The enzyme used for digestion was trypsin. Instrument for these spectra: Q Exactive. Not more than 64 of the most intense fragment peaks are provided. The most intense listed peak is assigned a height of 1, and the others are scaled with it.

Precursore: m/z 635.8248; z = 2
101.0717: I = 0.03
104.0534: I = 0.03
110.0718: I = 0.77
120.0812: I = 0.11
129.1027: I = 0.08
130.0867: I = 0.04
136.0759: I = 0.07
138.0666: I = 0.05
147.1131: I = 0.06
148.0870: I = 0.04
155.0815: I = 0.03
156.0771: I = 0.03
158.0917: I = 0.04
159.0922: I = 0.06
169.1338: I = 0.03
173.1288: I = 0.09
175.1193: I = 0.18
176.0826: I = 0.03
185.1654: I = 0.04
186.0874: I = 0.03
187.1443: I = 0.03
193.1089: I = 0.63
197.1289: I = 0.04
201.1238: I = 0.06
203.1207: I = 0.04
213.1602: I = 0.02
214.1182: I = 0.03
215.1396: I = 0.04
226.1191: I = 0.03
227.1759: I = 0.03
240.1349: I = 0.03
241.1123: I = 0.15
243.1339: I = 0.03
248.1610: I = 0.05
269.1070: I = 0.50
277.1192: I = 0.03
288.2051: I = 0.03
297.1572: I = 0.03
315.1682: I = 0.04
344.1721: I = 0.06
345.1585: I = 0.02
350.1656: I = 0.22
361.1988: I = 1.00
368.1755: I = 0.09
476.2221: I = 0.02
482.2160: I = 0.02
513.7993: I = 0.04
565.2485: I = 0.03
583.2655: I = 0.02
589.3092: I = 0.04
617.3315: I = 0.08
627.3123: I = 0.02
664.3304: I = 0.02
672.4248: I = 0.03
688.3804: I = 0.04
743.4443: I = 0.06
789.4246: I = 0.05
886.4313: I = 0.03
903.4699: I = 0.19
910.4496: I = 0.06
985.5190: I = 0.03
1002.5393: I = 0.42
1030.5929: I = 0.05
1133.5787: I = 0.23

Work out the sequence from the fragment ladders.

For precursor m/z 635.8248 and charge 2+: neutral mass 1269.635 Da.

In the y series, reading runs from the C-terminus and begins at water plus a proton (19.018):
y1 175.1193: +156.1015 = R
y2 361.1988: +186.0795 = W
y3 476.2221: +115.0233 = D
y4 589.3092: +113.0871 = L/I
y5 688.3804: +99.0712 = V
y6 789.4246: +101.0442 = T
y7 903.4699: +114.0453 = N
y8 1002.5393: +99.0694 = V
y9 1133.5787: +131.0394 = M
Step from the last y ion to MH+: 137.06 = H

b series (read from the N-terminus; start 1.007, a proton):
b2 269.1070: +268.0997 = maybe H + M; order not shown
b3 368.1755: +99.0685 = V
b4 482.2160: +114.0405 = N
b5 583.2655: +101.0495 = T
b ion 910.4496: +327.1841 = an open gap
What is left from the last b ion to MH+ less water: 342.18 = maybe R + W; order not shown

HMVNTVLDWR matches; calculated mass 1269.629 Da. The steps do not tell L from I, so the letters chosen there are not shown by the ladders.

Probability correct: 99%
Explained peaks: 104.0534 [imm M] | 110.0718 [imm H] | 158.0917 [y1-NH3] | 159.0922 [imm W] | 173.1288 [internal-TV-CO] | 175.1193 [y1] | 185.1654 [internal-VL-CO] | 201.1238 [internal-TV] | 213.1602 [internal-VL] | 214.1182 [internal-VN] | 241.1123 [a2] | 269.1070 [b2] | 297.1572 [internal-VNT-H2O] | 315.1682 [internal-VNT] | 344.1721 [y2-NH3] | 345.1585 [internal-MVN] | 350.1656 [b3-H2O] | 361.1988 [y2] | 368.1755 [b3] | 476.2221 [y3] | 482.2160 [b4] | 583.2655 [b5] | 589.3092 [y4] | 627.3123 [precursor-NH3^2+] | 664.3304 [b6-H2O] | 688.3804 [y5] | 789.4246 [y6] | 903.4699 [y7] | 910.4496 [b8] | 985.5190 [y8-NH3] | 1002.5393 [y8] | 1133.5787 [y9]